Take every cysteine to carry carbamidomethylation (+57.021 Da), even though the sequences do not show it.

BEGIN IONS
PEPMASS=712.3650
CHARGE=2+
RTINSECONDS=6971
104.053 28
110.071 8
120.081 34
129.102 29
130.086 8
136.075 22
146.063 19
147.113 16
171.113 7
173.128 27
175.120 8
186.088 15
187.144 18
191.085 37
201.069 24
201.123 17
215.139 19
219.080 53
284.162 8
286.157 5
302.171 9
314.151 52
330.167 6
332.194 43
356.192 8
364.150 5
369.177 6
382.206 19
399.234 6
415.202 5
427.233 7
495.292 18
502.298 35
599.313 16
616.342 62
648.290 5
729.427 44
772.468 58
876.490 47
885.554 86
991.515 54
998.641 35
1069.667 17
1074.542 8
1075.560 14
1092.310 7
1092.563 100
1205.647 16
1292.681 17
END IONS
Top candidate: MSITDFLNGLGQK
Probability: 99%
Modified residues: none
Chemical formula: C62H102N16O20S
Theoretical neutral mass: 1422.7177 Da
Precursor error: -1.6 ppm
Matched intensity: 71%
Bonds covered: 10 of 12
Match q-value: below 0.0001
Protein match: Methionyl-tRNA formyltransferase (fmt, Q8DVK4)
Protein positions: 290-302
Organism: Streptococcus mutans
Observed mass: 1422.715 Da
Stretches of unproven order: G9-L10, G11-Q12
Peaks accounted for:
* 1092.563 = y10
* 616.342 = y6
* 991.515 = y9
* 219.080 = b2
* 314.151 = b3-H2O
* 876.490 = y8
* 729.427 = y7
* 332.194 = y3
* 191.085 = a2
* 502.298 = y5
* 120.081 = Imm-F
* 129.102 = y1-H2O
* 104.053 = Imm-M
* 173.128 = int. SI-CO
* 201.069 = b2-H2O
* 215.139 = int. IT
* 187.144 = int. IT-CO
* 1292.681 = y12
* 201.123 = int. SI
* 599.313 = y6-NH3
* 1205.647 = y11
* 147.113 = y1
* 186.088 = int. GQ
* 302.171 = int. SIT
* 284.162 = int. SIT-H2O
* 130.086 = y1-NH3
* 1074.542 = b10-H2O
* 330.167 = int. ITD
* 364.150 = int. TDF
* 415.202 = b4-H2O
Probably mixed in: LGANAILGVSIAVAR (2+, m/z 712.93): b2 171.113, y1 175.120, b4 356.192, y8 772.468, y9 885.554, y11 1069.667

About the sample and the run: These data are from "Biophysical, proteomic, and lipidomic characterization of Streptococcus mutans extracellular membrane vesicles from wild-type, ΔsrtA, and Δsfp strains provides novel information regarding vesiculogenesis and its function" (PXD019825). organism=Streptococcus mutans serotype C. Sample conditions: material: cytoplasmic membrane; medium: Terleckyj defined medium; genotype: sfp deletion. The sample was digested using trypsin. Data were collected on Q Exactive HF.